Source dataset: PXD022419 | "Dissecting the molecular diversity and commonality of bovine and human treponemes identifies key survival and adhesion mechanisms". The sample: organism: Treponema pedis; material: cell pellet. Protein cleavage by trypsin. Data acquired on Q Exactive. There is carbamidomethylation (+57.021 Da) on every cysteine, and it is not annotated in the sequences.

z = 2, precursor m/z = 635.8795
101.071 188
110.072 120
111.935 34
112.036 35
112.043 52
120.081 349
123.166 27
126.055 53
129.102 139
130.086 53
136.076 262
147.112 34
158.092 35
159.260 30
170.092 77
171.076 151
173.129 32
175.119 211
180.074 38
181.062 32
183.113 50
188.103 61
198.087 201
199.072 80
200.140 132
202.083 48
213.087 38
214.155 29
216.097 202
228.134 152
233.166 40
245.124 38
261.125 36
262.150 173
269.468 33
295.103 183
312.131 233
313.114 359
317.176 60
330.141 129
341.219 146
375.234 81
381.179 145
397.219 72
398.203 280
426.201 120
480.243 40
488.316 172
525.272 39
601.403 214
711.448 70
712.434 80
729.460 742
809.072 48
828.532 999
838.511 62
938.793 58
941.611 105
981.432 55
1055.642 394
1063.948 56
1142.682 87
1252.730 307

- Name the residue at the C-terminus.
  It is arginine (R).

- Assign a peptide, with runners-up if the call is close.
  QSNIVQLILSR
Confidence in the match: strong, 85%
Next best: QSNLVQLILSR [very weak, 10%]
Mass alone cannot separate the I and L versions.

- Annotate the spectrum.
  101.071 is a(1), 158.092 is y(1)-NH3, 175.119 is y(1), 188.103 is a(2), 198.087 is b(2)-H2O, 199.072 is b(2)-NH3, 200.140 is internal-NI-CO, 202.083 is internal-SN, 216.097 is b(2), 228.134 is internal-NI, 245.124 is y(2)-NH3, 262.150 is y(2), 312.131 is b(3)-H2O, 313.114 is b(3)-NH3, 330.141 is b(3), 341.219 is internal-IVQ, 375.234 is y(3), 426.201 is b(4)-NH3, 488.316 is y(4), 525.272 is b(5)-NH3, 601.403 is y(5), 711.448 is y(6)-H2O, 712.434 is y(6)-NH3, 729.460 is y(6), 828.532 is y(7), 941.611 is y(8), 1055.642 is y(9), 1142.682 is y(10)

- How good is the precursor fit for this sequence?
  We calculate m/z 635.8775, so the error is +3.1 ppm.

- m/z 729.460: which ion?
  The identity of the m/z 729.460 peak is y(6): the last 6 residues (QLILSR), charge 1+.

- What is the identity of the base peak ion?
  m/z 828.532 is due to y(7), that is, the last 7 residues (VQLILSR), charge 1+.

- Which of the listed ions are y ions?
  y1, y2, y3, y4, y5, y6, y7, y8, y9 and y10.